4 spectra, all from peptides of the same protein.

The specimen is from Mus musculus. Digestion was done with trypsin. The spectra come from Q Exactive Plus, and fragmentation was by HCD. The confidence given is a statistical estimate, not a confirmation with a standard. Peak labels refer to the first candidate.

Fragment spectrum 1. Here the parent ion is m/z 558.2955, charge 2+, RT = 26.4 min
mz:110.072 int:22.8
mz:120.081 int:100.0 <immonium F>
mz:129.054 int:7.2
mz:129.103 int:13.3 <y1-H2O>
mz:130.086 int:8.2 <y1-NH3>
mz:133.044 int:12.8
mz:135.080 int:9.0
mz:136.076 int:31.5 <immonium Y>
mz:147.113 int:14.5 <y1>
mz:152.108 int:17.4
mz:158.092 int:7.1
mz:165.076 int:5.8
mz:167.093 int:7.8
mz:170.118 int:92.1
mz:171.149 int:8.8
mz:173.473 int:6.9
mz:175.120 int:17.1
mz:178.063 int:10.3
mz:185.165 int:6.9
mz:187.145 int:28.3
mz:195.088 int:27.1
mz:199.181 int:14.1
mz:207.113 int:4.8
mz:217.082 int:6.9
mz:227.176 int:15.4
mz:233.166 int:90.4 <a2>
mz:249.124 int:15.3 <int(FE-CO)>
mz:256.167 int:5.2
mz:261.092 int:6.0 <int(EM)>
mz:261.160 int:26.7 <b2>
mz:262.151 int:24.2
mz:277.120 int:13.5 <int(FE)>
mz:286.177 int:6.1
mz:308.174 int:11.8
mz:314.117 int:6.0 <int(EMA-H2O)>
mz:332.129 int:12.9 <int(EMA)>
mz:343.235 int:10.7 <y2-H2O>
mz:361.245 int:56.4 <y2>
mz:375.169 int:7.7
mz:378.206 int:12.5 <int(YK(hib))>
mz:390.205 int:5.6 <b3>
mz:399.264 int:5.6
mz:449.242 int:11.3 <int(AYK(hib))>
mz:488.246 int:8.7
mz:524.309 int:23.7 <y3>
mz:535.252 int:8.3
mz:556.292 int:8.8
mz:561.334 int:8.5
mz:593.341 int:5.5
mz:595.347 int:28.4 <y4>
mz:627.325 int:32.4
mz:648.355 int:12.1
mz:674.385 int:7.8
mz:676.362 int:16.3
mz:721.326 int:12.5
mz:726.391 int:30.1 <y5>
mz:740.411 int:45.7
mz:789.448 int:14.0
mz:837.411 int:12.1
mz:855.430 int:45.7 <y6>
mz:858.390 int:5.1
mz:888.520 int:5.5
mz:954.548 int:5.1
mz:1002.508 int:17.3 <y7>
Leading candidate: LFEMAYK(hib)K
Est. probability: 0.90
Other contenders: none found

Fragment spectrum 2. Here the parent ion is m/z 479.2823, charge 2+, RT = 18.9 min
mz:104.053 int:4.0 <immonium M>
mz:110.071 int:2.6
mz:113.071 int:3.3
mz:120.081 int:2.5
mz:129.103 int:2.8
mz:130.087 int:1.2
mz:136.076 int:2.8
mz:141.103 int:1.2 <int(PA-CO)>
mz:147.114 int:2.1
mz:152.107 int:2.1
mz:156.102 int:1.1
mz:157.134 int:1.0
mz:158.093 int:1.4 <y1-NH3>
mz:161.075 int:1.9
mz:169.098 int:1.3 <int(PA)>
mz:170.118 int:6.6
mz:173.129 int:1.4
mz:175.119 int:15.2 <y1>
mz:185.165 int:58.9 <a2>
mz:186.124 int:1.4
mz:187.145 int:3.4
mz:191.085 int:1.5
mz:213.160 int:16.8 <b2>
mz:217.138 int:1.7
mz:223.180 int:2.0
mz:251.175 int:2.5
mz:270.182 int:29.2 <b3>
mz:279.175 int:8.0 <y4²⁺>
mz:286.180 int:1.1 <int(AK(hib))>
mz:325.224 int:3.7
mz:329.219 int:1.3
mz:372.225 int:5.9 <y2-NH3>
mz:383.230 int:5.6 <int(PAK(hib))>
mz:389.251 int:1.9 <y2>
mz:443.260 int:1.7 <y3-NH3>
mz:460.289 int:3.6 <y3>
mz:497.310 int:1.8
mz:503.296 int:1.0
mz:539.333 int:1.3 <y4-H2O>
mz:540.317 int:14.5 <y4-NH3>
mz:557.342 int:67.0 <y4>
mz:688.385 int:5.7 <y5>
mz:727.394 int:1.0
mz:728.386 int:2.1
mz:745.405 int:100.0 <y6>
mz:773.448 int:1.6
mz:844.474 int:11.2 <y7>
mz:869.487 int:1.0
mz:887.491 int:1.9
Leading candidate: LVGMPAK(hib)R
Est. probability: 0.90
Other contenders: none found

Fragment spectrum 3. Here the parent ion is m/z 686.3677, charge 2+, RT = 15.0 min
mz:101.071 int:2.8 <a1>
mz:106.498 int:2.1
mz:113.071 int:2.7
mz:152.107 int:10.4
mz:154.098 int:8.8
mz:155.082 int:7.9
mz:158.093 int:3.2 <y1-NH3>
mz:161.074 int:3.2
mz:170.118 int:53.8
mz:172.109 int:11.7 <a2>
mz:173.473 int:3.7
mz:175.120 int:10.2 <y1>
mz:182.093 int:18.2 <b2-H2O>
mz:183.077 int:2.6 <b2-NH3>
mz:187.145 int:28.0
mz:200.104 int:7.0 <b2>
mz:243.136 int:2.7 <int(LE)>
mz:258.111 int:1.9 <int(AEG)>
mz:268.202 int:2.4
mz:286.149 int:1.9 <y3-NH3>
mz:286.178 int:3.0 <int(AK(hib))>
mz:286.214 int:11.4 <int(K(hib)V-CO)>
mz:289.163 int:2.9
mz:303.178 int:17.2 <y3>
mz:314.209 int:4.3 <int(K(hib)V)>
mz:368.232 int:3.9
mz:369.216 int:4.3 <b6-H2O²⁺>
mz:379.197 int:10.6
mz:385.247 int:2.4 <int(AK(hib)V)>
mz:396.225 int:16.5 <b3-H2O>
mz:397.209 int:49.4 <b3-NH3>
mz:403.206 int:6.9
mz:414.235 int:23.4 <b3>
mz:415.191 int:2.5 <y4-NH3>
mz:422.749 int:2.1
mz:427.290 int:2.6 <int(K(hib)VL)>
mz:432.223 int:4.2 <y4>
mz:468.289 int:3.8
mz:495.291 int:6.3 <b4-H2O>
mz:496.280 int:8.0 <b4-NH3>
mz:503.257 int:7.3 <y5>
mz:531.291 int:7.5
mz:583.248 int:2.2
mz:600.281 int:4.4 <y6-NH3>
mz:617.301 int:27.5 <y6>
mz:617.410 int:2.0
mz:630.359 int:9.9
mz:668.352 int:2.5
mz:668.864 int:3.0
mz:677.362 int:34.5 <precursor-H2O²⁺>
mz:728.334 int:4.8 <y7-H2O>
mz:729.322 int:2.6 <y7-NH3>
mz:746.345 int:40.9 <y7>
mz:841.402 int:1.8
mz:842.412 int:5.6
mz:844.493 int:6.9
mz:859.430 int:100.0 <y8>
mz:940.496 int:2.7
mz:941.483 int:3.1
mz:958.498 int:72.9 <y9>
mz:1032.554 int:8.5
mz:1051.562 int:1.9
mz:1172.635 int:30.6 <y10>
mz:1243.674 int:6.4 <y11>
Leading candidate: QAK(hib)VLENAEGAR
Est. probability: 0.90
Other contenders: none found

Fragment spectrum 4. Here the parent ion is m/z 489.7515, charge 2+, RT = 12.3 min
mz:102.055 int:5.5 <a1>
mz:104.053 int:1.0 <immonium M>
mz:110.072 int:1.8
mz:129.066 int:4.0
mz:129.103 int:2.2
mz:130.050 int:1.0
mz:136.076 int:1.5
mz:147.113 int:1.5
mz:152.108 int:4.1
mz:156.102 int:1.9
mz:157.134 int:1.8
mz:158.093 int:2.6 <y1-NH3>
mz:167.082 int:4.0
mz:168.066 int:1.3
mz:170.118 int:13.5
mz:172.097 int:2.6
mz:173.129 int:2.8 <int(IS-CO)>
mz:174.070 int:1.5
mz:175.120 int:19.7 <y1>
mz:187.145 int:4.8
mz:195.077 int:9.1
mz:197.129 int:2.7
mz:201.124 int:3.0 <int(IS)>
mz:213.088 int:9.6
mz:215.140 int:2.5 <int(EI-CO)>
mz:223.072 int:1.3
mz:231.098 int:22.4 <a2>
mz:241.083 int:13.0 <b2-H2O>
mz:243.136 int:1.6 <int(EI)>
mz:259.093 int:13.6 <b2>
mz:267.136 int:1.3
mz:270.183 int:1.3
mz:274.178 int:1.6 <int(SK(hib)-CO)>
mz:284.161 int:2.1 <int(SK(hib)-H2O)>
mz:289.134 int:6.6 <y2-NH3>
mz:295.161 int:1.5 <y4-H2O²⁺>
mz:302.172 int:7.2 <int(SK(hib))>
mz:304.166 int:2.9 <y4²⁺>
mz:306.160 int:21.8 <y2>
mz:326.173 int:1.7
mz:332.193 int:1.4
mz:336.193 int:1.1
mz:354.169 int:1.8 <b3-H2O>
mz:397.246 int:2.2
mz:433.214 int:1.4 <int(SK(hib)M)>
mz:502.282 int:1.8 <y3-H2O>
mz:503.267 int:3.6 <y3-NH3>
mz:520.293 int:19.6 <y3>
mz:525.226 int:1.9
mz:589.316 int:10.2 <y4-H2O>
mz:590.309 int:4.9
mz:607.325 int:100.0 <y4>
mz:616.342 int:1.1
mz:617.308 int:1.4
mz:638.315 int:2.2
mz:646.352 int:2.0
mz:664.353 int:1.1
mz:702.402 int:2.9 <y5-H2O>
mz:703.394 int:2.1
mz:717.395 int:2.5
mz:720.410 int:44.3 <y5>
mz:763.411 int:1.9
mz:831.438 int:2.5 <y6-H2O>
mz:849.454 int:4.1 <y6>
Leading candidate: EEISK(hib)MR
Est. probability: 0.90
Other contenders: none found

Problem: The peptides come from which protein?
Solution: Stress-70 protein, mitochondrial (Hspa9, P38647).

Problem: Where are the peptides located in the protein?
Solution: QAKVLENAEGAR (74-85), LVGMPAKR (100-107), EEISKMR (613-619), LFEMAYKK (647-654).

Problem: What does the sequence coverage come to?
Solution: Residue count: 35 covered of 679 total (5%).